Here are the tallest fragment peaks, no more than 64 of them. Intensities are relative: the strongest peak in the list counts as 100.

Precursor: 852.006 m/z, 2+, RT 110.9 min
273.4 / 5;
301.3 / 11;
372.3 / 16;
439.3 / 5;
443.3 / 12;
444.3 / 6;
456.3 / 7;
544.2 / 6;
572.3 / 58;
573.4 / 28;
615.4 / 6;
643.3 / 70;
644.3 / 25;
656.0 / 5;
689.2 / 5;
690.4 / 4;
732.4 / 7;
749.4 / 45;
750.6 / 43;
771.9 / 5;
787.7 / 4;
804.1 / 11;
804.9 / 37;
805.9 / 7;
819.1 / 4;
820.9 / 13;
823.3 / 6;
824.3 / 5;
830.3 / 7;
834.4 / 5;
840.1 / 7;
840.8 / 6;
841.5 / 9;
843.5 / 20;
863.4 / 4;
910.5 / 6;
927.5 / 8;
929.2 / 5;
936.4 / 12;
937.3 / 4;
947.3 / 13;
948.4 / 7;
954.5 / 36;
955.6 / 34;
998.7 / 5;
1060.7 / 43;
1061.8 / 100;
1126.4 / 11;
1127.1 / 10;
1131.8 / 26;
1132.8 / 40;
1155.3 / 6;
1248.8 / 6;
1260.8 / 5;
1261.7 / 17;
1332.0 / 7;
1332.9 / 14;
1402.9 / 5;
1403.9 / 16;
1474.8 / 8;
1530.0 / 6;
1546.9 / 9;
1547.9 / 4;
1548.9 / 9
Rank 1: (+229.16)-AAAEAPTLPPVPLAR
Reliability: very strong, 99%
Modified residues: a TMT 6/10/11-plex tag on the N-terminus | Bond coverage: 8 of 14 | Species: Paratrimastix pyriformis | Precursor neutral mass: 1701.997 Da
Matched peaks:
b5 643.3
b4 572.3
y7 749.4
y10 1060.7
b8 954.5
b4+i 573.4
y11 1131.8
b5+i 644.3
b2 372.3
b3 443.3
b8-H2O 936.4
b1 301.3
b7 841.5
y4 456.3
y7-NH3 732.4
a5 615.4
a1 273.4
y14 1402.9
y4-NH3 439.3
y12 1260.8
b8-H2O+i 937.3

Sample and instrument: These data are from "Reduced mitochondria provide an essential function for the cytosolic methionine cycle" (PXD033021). In terms of species, the sample is from Paratrimastix pyriformis. Recorded for this sample: material: cells; tmt channels: differential centrifugation subcellular fractions (LOPIT). The sample was digested using trypsin. Fragment spectra were generated by CID and measured on Orbitrap Fusion. Expect fragment mass errors of up to 0.5 m/z.